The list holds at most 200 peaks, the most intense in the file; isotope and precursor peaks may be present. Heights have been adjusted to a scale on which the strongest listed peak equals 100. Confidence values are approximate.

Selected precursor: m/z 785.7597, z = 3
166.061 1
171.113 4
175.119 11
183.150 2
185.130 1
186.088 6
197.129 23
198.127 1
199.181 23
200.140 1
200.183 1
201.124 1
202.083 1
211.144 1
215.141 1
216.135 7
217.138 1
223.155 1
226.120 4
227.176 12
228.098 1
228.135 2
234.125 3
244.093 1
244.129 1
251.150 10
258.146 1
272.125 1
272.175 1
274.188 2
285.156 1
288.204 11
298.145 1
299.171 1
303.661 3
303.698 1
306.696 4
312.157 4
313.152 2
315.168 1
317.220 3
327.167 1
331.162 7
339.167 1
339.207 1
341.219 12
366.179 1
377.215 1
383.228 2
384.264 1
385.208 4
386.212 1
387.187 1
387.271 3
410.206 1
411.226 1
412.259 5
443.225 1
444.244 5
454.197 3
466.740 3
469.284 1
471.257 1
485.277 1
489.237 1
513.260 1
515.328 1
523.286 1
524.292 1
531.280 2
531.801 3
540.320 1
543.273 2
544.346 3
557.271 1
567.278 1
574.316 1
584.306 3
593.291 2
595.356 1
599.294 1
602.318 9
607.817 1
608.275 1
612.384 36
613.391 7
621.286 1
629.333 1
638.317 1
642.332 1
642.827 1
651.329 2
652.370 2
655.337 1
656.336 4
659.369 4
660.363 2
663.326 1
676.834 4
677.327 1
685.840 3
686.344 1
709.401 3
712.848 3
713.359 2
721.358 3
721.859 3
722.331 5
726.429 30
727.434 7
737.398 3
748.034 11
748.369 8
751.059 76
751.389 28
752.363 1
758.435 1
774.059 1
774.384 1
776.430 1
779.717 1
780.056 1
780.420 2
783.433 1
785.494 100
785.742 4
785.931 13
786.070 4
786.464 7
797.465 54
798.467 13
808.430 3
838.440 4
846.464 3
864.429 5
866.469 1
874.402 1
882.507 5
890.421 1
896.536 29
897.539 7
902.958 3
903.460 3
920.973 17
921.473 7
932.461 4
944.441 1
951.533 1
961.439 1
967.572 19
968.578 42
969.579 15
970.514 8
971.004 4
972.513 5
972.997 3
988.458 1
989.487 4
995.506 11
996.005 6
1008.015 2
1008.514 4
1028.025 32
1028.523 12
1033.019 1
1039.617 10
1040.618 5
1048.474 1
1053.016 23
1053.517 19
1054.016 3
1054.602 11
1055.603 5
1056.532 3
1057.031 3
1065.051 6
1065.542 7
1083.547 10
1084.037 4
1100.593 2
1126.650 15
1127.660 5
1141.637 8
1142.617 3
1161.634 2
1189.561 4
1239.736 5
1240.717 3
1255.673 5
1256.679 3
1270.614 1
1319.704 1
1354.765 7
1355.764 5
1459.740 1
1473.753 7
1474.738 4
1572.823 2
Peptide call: LLNAGADKVSMNSSAVANPQLVR (firm, 99%)
Formula: C99H171N31O33S
Monoisotopic mass: 2354.2376 Da
Precursor mass error: +8.3 ppm
Share of listed intensity explained: 37%
Measured neutral mass: 2354.257 Da
Fragment matches:
| m/z | ion |
|---|---|
| 797.465 | y7 |
| 612.384 | y5 |
| 726.429 | y6 |
| 896.536 | y8 |
| 199.181 | a2 |
| 967.572 | y9 |
| 920.973 | b19 2+ |
| 798.467 | y7 isotope |
| 227.176 | b2 |
| 341.219 | b3 |
| 1054.602 | y10 |
| 175.119 | y1 |
| 1083.547 | b11-NH3 |
| 1141.637 | y11 |
| 921.473 | b19 2+ isotope |
| 613.391 | y5 isotope |
| 727.434 | y6 isotope |
| 216.135 | int DK-CO |
| 1473.753 | y14 |
| 897.539 | y8 isotope |
| 1065.051 | y21 2+ |
| 186.088 | int NA |
| 1255.673 | y12 |
| 882.507 | b9 |
| 972.513 | y19 2+ |
| 412.259 | b4 |
| 1055.603 | y10 isotope |
| 306.696 | y5 2+ |
| 226.120 | int PQ |
| 171.113 | int AV |
| 1056.532 | y21-NH3 2+ |
| 721.358 | b15-H2O 2+ |
| 1256.679 | y12 isotope |
| 721.859 | b15-H2O 2+ isotope |
| 387.271 | y3 |
| 685.840 | b14-H2O 2+ |
| 1057.031 | y21-NH3 2+ isotope |
| 709.401 | y6-NH3 |
| 651.329 | b13 2+ |
| 1572.823 | y15 |
| 274.188 | y2 |
| 1008.015 | y20 2+ |
| 228.135 | int LN |
| 258.146 | int SAV |
| 951.533 | b10-H2O |
| 642.332 | b13-H2O 2+ |
| 595.356 | y5-NH3 |
| 686.344 | b14-H2O 2+ isotope |
| 655.337 | b7 |
| 244.129 | int DK |
| 1459.740 | b15 |
| 299.171 | int LNA |
| 1033.019 | b21-NH3 2+ |
| 285.156 | int VAN |
| 339.207 | int PQL |
| 523.286 | b6-NH3 |
| 783.433 | b8 |
| 638.317 | b7-NH3 |
| 607.817 | b12 2+ |
| 244.093 | int GAD |
| 217.138 | int DK-CO isotope |
| 202.083 | int NS |
| 515.328 | y4 |
| 384.264 | a4 |
| 485.277 | b10 2+ |
| 469.284 | b5 |
| 315.168 | int ADK |
| 200.183 | a2 isotope |
| 540.320 | b6 |
| 200.140 | int LN-CO |

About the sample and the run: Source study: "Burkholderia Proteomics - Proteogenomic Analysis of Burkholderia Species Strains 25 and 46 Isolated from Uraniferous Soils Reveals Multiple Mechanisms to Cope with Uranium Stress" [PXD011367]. The sample analysed here came from Burkholderia sp. H5.7(2011). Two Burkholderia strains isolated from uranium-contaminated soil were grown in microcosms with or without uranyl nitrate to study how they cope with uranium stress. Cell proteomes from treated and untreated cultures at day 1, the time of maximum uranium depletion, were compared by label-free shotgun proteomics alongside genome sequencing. The sample: strain: SRS-46; genome: SAMN08567954; material: cells; treatment: uranyl nitrate; dose: 1000 µM uranium; time: 1 day; medium: 4 M medium with 0.04% yeast extract. The proteins had been digested by trypsin. These spectra were measured on Q Exactive.